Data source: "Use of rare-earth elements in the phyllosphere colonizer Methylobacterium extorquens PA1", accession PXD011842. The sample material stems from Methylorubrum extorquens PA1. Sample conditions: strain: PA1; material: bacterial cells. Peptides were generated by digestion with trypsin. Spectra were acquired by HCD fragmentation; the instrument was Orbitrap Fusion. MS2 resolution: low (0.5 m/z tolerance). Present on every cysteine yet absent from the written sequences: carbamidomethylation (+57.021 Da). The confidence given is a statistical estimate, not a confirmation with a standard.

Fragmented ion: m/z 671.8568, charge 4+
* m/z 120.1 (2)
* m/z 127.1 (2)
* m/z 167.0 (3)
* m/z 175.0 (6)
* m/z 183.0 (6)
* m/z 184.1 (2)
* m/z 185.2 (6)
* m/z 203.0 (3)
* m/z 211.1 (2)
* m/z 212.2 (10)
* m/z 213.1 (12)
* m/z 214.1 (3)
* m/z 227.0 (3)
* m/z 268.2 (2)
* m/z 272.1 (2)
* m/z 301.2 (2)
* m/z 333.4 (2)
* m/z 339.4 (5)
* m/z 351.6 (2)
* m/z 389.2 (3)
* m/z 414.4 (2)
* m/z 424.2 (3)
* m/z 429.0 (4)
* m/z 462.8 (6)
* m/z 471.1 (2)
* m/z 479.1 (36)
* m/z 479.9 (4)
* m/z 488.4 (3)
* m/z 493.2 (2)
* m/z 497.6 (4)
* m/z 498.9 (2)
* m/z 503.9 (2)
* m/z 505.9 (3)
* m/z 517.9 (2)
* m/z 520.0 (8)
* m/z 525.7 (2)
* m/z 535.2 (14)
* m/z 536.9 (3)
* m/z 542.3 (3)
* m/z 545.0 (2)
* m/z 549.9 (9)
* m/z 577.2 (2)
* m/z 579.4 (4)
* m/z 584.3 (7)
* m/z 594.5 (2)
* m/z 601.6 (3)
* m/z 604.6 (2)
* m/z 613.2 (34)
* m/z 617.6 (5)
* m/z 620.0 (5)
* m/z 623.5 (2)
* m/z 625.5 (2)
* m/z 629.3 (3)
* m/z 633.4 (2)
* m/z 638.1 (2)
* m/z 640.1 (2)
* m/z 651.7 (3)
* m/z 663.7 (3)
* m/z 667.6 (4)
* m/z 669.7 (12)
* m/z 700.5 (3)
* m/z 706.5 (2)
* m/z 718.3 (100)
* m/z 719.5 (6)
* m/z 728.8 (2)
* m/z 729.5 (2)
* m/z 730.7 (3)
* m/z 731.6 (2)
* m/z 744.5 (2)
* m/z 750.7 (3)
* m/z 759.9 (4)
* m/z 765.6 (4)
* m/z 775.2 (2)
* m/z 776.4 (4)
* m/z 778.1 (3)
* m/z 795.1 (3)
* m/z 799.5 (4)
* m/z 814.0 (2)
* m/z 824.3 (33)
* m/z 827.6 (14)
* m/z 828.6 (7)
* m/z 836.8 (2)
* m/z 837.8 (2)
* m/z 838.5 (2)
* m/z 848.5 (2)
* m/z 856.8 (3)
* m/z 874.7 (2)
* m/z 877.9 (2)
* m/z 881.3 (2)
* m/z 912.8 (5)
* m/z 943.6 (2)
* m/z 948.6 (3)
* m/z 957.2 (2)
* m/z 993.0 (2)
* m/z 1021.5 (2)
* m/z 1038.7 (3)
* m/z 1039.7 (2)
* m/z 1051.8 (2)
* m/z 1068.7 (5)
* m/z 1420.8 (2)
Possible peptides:
* AMERLPEPNPDPLGVPDAILMRPR, 0.99
PTMs: none
Monoisotopic mass: 2683.3938 Da
Explained intensity: 51%
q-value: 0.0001
Taxon: Methylorubrum extorquens
Stretches of unproven order: A1-R4, L5-E7, P8-N9, P10-D11, G14-V15, P16-R24
Identified fragments:
b2-18 185.2
y13^3+ 479.1
b4 488.4
y9^2+ 535.2
y15^3+ 549.9
y11^2+ 613.2
y12^2+ 669.7
y13^2+ 718.3
y15^2+ 824.3
b7 827.6
b7 isotope 828.6
b9 1038.7
b9 isotope 1039.7
y9 1068.7